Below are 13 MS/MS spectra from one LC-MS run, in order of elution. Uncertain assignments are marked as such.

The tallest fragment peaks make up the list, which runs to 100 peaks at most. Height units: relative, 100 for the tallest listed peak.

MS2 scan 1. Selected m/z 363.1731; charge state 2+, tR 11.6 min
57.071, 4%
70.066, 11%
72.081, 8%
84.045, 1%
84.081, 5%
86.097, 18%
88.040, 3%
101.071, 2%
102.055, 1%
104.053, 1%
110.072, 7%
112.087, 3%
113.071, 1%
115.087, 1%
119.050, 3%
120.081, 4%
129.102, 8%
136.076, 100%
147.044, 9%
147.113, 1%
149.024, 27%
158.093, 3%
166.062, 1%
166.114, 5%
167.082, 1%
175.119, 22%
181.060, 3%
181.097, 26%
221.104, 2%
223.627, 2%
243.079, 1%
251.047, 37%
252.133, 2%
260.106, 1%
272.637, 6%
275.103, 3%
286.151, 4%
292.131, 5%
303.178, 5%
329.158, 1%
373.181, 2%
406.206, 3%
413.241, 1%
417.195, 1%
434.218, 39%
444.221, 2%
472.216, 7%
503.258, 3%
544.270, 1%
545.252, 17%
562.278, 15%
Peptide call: unknown

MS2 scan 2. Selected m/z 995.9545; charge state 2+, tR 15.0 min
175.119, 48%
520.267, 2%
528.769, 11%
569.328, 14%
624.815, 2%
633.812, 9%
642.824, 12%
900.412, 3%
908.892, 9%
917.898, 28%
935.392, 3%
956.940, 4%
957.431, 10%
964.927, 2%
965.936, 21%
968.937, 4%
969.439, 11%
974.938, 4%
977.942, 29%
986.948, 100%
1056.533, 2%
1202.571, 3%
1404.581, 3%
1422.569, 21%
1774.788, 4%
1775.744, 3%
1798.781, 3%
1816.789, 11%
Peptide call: GAGGYGEDLDRESDTHRR (fairly high, 90%)
Calculated monoisotopic mass: 1989.8889 Da
Peaks accounted for: 986.948 is prec-H2O 2+, 175.119 is y1, 1422.569 is b14, 569.328 is y4, 642.824 is y10 2+, 1816.789 is b17, 908.892 is b17 2+, 633.812 is y10-H2O 2+, 1798.781 is b17-H2O, 1404.581 is b14-H2O, 1056.533 is y8

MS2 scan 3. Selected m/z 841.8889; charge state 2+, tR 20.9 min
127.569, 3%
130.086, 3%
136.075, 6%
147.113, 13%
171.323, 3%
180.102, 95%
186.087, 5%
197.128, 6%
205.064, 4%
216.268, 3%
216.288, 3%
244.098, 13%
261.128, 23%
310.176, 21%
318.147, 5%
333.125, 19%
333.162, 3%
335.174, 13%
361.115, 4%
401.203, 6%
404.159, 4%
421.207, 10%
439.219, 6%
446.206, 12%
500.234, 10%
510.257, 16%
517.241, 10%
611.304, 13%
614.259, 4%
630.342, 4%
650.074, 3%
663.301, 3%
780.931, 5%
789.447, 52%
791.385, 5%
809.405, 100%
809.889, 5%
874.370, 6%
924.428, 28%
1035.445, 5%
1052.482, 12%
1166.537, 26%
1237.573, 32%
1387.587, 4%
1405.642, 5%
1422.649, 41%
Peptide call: IM[Oxidation]GQANQDPTTAEYK (high, 99%)
Calculated monoisotopic mass: 1681.7618 Da
Peaks accounted for: 809.405 is y7, 1422.649 is y13, 1237.573 is y11, 924.428 is y8, 1166.537 is y10, 261.128 is b2, 310.176 is y2, 333.125 is int M[Oxidation]GQ, 510.257 is y4, 147.113 is y1, 611.304 is y5, 1052.482 is y9, 446.206 is b4, 517.241 is b5, 421.207 is y3-H2O, 500.234 is int PTTAE, 197.128 is b2-CH4SO, 874.370 is b8, 439.219 is y3, 136.075 is imm. Y, 809.889 is prec-CH4SO 2+, 791.385 is y7-H2O, 318.147 is b3, 186.087 is int GQ, 614.259 is b6-NH3, 404.159 is int M[Oxidation]GQA, 205.064 is int M[Oxidation]G, 663.301 is int PTTAEY, 130.086 is y1-NH3

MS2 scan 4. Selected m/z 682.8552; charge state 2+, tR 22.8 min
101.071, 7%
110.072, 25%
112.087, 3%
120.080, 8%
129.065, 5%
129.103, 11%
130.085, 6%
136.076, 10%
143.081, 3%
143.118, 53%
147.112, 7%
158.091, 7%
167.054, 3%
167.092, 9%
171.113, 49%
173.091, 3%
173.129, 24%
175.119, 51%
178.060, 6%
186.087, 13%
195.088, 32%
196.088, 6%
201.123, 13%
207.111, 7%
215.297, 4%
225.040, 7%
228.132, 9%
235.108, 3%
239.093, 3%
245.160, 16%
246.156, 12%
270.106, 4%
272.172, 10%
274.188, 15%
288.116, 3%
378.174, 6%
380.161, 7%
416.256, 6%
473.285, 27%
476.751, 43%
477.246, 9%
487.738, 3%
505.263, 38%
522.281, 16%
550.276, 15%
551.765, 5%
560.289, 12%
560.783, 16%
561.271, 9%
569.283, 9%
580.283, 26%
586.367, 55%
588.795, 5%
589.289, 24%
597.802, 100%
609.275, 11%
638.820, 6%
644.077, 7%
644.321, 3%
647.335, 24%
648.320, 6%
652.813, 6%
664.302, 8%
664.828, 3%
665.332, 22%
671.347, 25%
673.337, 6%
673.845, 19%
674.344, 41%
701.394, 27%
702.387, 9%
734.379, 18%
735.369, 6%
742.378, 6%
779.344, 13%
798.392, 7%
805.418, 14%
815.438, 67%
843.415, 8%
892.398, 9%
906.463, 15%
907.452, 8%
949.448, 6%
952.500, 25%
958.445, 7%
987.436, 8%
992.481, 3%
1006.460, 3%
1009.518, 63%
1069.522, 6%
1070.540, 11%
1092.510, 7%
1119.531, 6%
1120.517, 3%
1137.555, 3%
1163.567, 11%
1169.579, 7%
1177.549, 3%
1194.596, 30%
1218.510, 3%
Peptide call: AVGQGHNDLGGLAR (high, 99%)
Calculated monoisotopic mass: 1363.6957 Da
Peaks accounted for: 597.802 is y12 2+, 815.438 is y8, 1009.518 is y10, 586.367 is y6, 143.118 is a2, 175.119 is y1, 171.113 is b2, 476.751 is y9 2+, 674.344 is prec-NH3 2+, 505.263 is y10 2+, 195.088 is int GH, 1194.596 is y12, 473.285 is y5, 701.394 is y7, 110.072 is imm. H, 952.500 is y9, 647.335 is y13 2+, 589.289 is y12-NH3 2+, 673.845 is prec-H2O 2+, 522.281 is a6, 560.783 is y11-NH3 2+, 550.276 is b6, 779.344 is b8, 186.087 is int GQ, 246.156 is y2, 228.132 is b3, 167.092 is int GH-CO, 101.071 is imm. Q, 158.091 is y1-NH3, 416.256 is y4, 949.448 is b10, 638.820 is y13-NH3 2+, 588.795 is y12-H2O 2+, 551.765 is b12-NH3 2+, 1006.460 is b11, 112.087 is imm. R-NH3, 992.481 is y10-NH3

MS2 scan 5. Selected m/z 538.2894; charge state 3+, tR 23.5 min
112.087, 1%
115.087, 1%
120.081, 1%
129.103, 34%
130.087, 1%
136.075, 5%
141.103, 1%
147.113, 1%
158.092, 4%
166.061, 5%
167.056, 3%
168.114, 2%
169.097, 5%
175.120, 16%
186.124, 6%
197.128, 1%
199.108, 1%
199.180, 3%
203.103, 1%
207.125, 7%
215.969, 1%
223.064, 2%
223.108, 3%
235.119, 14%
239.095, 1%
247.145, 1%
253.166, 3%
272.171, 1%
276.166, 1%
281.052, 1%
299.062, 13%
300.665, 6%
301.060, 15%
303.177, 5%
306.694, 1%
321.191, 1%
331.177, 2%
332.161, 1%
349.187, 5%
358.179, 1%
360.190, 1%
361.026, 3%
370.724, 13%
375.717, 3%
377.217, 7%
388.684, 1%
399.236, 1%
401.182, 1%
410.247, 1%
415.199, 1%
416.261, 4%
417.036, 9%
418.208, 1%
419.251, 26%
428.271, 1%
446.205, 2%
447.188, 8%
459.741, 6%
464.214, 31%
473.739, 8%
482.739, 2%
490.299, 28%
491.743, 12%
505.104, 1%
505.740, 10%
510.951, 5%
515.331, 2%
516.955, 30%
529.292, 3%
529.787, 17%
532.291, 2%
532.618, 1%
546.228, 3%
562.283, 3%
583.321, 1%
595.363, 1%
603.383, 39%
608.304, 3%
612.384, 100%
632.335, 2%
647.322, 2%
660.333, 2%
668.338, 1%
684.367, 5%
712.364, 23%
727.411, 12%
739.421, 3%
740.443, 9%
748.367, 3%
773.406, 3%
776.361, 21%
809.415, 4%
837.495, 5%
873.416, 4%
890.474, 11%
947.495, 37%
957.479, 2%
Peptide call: LRM[Oxidation]ETEPHLLTTR (high, 99%)
Calculated monoisotopic mass: 1611.8403 Da
Peaks accounted for: 603.383 is y5, 516.955 is prec-CH4SO 3+, 490.299 is y4, 419.251 is y7 2+, 712.364 is b6-CH4SO, 776.361 is b6, 175.120 is y1, 370.724 is y6 2+, 505.740 is b8 2+, 740.443 is y6, 377.217 is y3, 837.495 is y7, 809.415 is b7-CH4SO, 158.092 is y1-NH3, 873.416 is b7, 562.283 is b9 2+, 748.367 is a6, 253.166 is b2-NH3, 647.322 is b5, 583.321 is b5-CH4SO, 112.087 is imm. R-NH3, 388.684 is b6 2+, 532.618 is prec-NH3 3+, 276.166 is y2, 360.190 is y3-NH3, 410.247 is y7-H2O 2+

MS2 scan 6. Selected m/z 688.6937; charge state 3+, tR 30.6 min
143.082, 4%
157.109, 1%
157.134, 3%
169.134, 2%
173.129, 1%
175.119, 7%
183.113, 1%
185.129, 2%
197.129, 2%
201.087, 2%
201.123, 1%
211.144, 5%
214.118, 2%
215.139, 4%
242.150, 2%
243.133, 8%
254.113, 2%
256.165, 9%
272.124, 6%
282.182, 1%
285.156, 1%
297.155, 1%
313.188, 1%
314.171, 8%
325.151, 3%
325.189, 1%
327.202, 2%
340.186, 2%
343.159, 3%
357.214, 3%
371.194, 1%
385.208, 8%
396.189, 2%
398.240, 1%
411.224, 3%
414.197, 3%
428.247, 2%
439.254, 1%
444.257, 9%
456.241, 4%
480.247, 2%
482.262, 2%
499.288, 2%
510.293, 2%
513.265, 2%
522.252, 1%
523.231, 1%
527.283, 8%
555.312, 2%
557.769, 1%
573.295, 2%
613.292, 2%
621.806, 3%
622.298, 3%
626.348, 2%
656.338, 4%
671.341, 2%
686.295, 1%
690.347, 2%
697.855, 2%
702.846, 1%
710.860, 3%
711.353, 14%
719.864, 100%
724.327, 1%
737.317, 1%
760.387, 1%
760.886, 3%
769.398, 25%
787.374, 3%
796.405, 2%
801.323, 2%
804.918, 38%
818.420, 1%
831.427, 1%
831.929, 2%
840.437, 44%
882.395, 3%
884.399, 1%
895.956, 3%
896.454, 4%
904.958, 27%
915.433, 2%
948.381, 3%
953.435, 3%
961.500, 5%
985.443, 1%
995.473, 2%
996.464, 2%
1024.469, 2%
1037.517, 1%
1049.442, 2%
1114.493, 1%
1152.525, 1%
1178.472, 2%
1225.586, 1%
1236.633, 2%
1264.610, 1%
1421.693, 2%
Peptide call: AALEAAVPVGMTSHREPTAR (high, 99%)
Calculated monoisotopic mass: 2063.0582 Da
Peaks accounted for: 719.864 is y13 2+, 840.437 is y16 2+, 804.918 is y15 2+, 904.958 is y17 2+, 769.398 is y14 2+, 711.353 is y13-NH3 2+, 444.257 is y4, 256.165 is b3, 243.133 is int LE, 527.283 is b6, 314.171 is int ALE, 385.208 is b4, 175.119 is y1, 272.124 is int EAA, 961.500 is y18 2+, 143.082 is b2, 456.241 is b5, 896.454 is y17-H2O 2+ isotope, 215.139 is int LE-CO, 621.806 is y11 2+, 710.860 is y13-H2O 2+, 357.214 is a4, 157.134 is int AL-CO, 760.886 is y14-NH3 2+, 895.956 is y17-H2O 2+, 831.929 is y16-NH3 2+, 242.150 is int AAV, 169.134 is int VP-CO, 185.129 is int AL, 428.247 is a5, 197.129 is int VP, 201.087 is int EA, 214.118 is y4-NH3 2+, 796.405 is y15-NH3 2+, 613.292 is y11-NH3 2+, 671.341 is y12 2+, 499.288 is a6, 254.113 is int EAA-H2O, 1421.693 is y13-NH3, 626.348 is b7, 573.295 is y5, 1225.586 is y11-NH3, 371.194 is int EAAV, 831.427 is y16-H2O 2+, 760.387 is y14-H2O 2+, 157.109 is y1-H2O, 1037.517 is y9-NH3

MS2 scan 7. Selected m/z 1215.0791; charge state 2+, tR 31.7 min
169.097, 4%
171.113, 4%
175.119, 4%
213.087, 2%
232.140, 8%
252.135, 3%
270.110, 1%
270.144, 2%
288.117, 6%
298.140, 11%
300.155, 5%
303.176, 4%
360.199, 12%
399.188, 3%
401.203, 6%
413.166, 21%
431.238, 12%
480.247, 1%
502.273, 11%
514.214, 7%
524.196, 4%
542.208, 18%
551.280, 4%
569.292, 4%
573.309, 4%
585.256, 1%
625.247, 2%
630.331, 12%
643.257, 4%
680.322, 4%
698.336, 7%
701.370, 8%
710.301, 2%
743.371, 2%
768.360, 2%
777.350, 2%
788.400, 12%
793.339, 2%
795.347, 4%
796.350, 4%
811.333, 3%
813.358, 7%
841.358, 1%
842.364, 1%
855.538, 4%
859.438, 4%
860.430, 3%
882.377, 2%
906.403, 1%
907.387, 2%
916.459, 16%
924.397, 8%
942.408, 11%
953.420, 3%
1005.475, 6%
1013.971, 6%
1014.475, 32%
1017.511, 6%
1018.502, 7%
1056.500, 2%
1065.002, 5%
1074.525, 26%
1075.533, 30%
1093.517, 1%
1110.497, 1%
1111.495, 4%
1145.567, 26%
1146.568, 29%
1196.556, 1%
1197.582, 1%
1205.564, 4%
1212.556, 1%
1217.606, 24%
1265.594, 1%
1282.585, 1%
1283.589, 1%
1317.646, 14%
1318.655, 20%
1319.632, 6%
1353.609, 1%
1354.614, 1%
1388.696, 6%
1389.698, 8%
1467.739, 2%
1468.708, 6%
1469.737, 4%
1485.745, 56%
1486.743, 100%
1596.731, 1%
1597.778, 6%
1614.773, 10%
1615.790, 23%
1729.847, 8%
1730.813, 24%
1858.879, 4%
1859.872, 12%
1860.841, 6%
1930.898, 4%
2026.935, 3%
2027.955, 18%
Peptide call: not identified

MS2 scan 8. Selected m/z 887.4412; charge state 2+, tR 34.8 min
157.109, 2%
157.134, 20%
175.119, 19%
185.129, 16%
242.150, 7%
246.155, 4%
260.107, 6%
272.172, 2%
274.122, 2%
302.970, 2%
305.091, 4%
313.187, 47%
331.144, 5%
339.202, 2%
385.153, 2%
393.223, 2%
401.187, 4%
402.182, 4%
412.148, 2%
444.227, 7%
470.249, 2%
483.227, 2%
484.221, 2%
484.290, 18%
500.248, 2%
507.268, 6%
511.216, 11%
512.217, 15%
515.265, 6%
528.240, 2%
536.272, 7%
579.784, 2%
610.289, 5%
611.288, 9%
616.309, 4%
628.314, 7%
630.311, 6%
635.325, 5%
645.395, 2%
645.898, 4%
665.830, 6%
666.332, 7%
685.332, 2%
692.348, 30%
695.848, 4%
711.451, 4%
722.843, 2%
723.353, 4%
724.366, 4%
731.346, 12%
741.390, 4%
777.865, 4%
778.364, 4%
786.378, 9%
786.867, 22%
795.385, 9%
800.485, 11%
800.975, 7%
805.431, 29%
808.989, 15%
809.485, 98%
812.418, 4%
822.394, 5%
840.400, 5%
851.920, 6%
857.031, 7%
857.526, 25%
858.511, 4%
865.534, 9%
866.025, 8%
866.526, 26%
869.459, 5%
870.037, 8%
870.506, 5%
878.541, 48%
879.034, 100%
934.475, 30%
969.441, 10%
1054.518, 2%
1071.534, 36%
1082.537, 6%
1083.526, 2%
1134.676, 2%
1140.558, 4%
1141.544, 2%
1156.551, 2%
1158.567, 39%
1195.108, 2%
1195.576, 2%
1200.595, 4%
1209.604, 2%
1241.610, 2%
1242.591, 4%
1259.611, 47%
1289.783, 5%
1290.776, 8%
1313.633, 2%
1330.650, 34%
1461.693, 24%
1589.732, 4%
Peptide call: ALQMATSHELGQNFAR (high, 99%)
Calculated monoisotopic mass: 1772.8628 Da
Peaks accounted for: 1259.611 is y11, 313.187 is b3, 1158.567 is y10, 1071.534 is y9, 1330.650 is y12, 692.348 is y6, 934.475 is y8, 805.431 is y7, 1461.693 is y13, 786.867 is y14-NH3 2+, 157.134 is a2, 175.119 is y1, 185.129 is b2, 731.346 is y13 2+, 969.441 is b9, 786.378 is y14-H2O 2+, 795.385 is y14 2+, 444.227 is b4, 536.272 is y9 2+, 242.150 is int LQ, 666.332 is y12 2+ isotope, 665.830 is y12 2+, 507.268 is y4, 1082.537 is b10, 851.920 is y15 2+, 515.265 is b5, 630.311 is y11 2+, 260.107 is int QM, 822.394 is b8-H2O, 331.144 is int QMA, 840.400 is b8, 635.325 is y5, 246.155 is y2, 1589.732 is y14, 616.309 is b6, 1140.558 is y10-H2O, 1242.591 is y11-NH3, 1054.518 is y9-NH3, 1313.633 is y12-NH3, 579.784 is y10 2+, 1141.544 is y10-NH3, 393.223 is y3, 1241.610 is y11-H2O, 685.332 is b7-H2O, 157.109 is y1-H2O, 722.843 is y13-NH3 2+

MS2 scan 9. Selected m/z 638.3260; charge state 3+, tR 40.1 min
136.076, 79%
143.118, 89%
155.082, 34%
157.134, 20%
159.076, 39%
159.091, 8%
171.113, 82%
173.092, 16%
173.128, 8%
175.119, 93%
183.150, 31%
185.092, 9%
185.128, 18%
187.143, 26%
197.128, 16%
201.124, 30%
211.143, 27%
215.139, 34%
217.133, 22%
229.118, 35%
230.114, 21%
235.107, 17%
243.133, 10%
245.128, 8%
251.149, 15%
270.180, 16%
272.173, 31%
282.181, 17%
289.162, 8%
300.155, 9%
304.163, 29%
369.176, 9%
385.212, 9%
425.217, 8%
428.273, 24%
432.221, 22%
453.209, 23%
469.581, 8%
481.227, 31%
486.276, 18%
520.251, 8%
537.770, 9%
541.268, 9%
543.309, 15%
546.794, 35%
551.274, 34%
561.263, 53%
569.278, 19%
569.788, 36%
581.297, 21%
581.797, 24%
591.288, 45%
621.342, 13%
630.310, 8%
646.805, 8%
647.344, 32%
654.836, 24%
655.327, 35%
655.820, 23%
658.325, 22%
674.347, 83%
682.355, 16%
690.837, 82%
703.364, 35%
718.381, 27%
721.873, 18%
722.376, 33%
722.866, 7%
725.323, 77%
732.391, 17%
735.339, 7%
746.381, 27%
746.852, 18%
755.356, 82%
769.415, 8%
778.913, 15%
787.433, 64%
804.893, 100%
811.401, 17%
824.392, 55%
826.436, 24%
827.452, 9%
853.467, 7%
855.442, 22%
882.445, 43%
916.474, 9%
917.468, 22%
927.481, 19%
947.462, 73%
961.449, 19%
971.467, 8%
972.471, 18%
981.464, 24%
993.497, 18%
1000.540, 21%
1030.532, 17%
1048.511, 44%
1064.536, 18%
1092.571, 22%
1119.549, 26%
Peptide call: unassigned

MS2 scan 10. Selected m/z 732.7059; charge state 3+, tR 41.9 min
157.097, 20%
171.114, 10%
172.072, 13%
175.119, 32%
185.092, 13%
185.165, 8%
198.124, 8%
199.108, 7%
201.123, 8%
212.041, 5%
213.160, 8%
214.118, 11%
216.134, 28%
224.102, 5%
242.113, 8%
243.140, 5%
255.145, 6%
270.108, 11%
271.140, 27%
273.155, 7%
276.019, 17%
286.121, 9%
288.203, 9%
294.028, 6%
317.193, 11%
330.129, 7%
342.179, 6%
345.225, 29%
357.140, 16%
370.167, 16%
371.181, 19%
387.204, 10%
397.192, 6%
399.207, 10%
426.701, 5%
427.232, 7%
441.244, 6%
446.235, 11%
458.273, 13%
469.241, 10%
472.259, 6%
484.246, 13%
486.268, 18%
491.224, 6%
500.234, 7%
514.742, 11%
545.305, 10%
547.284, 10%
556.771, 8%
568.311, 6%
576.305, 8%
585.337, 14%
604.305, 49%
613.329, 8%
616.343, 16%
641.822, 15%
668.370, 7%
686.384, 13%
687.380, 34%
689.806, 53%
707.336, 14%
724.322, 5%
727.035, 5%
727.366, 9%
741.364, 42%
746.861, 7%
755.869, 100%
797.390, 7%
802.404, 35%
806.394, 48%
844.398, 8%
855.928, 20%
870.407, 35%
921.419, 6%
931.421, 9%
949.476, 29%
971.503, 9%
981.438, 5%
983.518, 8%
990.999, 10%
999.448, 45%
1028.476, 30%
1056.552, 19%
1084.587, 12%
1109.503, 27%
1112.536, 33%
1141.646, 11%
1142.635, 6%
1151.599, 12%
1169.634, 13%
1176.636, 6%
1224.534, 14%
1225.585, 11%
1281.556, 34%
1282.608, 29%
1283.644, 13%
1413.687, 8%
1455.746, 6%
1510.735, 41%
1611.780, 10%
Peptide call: SKGNVVTPMGLLEEHGSDAVR (high, 99%)
Calculated monoisotopic mass: 2195.1005 Da
Peaks accounted for: 755.869 is y14 2+, 604.305 is y6, 806.394 is y15 2+, 999.448 is y9, 741.364 is y7, 1510.735 is y14, 870.407 is y8, 1112.536 is y10, 175.119 is y1, 345.225 is y3, 216.134 is b2, 271.140 is int GNV, 855.928 is y16 2+, 371.181 is y7 2+, 486.268 is b5, 641.822 is y12 2+, 585.337 is b6, 707.336 is y13 2+, 686.384 is b7, 172.072 is int GN, 458.273 is a5, 1084.587 is b11, 214.118 is int NV, 1611.780 is y15, 469.241 is b5-NH3, 171.114 is int GL, 547.284 is y5, 399.207 is int PMGL, 990.999 is y19 2+, 286.121 is int PMG, 971.503 is b10, 727.366 is prec-NH3 3+ isotope, 556.771 is y10 2+, 1413.687 is y13, 201.123 is int VT, 198.124 is b2-H2O, 199.108 is b2-NH3, 668.370 is b7-H2O, 797.390 is y15-H2O 2+, 273.155 is b3, 746.861 is y14-H2O 2+, 500.234 is y9 2+, 491.224 is y9-H2O 2+, 255.145 is b3-H2O, 568.311 is b6-NH3, 1455.746 is b14, 981.438 is y9-H2O, 426.701 is y8-H2O 2+, 727.035 is prec-NH3 3+
Probably mixed in: SPGDC[Carbamidomethyl]FDAAVEAAR, 2+, precursor 733.32. Ions: 185.092 is b2, 242.113 is b3, 317.193 is y3, 357.140 is b4, 446.235 is y4, 545.305 is y5, 616.343 is y6, 687.380 is y7, 802.404 is y8, 949.476 is y9, 1109.503 is y10, 1224.534 is y11, 1281.556 is y12

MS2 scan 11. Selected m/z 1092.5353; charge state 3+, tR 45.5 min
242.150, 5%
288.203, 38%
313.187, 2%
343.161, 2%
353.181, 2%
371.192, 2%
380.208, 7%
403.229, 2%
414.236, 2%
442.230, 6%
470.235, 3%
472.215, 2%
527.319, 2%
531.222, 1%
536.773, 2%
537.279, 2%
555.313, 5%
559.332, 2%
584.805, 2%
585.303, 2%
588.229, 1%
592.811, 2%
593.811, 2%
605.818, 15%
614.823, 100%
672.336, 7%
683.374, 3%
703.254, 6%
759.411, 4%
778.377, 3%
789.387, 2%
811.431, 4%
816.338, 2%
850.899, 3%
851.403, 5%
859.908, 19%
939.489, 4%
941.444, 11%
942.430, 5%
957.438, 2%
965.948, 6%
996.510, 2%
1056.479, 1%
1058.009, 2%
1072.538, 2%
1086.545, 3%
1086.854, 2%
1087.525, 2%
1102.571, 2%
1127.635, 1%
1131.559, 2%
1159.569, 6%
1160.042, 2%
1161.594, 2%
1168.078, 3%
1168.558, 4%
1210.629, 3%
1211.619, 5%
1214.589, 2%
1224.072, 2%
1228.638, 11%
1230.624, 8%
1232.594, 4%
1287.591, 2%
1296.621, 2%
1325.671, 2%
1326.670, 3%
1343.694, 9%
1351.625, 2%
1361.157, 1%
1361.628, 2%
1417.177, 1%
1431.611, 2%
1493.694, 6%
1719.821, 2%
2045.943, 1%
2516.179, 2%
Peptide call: not identified
Seems to contain ions of: AAVAELQQQGYALPDYPDDPRTDAERDIR, 3+, precursor 1091.87. Ions: 242.150 is b3, 288.203 is y2, 313.187 is b4, 403.229 is y3, 442.230 is b5, 555.313 is b6, 559.332 is y4, 683.374 is b7, 759.411 is y6, 811.431 is b8, 939.489 is b9, 996.510 is b10, 1159.569 is b11, 1228.638 is y10, 1343.694 is b13, 2045.943 is b19

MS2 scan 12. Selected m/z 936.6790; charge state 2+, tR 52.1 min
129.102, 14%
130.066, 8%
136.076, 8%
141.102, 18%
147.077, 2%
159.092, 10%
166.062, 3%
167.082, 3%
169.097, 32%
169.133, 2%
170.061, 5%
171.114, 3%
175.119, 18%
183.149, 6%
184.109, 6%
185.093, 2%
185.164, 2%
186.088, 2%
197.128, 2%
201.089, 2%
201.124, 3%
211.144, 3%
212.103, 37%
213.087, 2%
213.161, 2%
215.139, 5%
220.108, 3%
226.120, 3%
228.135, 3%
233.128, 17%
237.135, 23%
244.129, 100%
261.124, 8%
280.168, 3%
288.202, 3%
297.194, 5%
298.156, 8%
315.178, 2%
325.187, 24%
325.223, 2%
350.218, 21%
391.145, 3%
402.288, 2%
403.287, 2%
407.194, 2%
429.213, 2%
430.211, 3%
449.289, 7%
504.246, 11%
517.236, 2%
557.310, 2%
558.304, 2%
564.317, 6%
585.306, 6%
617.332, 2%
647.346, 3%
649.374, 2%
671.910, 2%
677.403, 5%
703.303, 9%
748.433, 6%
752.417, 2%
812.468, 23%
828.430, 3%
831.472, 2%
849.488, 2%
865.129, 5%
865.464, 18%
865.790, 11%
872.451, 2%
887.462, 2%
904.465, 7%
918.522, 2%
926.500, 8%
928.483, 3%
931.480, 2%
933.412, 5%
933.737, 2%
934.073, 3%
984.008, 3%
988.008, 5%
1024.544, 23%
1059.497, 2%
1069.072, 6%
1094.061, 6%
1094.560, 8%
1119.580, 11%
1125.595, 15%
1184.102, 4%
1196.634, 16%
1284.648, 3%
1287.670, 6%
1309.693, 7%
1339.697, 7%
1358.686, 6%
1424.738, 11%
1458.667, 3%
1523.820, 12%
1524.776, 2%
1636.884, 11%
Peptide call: no confident match

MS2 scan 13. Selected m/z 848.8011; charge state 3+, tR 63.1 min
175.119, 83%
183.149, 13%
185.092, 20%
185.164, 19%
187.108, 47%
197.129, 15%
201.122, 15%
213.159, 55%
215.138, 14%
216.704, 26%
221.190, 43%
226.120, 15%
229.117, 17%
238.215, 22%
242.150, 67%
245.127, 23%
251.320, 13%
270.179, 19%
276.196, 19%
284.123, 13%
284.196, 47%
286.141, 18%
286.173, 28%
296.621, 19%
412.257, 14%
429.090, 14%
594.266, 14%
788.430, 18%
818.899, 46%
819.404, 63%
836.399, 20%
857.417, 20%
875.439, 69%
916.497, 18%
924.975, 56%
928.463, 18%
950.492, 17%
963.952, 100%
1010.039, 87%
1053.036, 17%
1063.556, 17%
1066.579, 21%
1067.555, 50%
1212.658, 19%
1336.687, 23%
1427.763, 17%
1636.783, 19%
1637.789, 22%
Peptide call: not identified

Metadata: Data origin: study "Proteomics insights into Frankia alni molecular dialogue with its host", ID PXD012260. The analysed material came from Frankia alni ACN14a. Sample details: strain: ACN14a. Proteins were digested with trypsin. Instrument for these spectra: Q Exactive.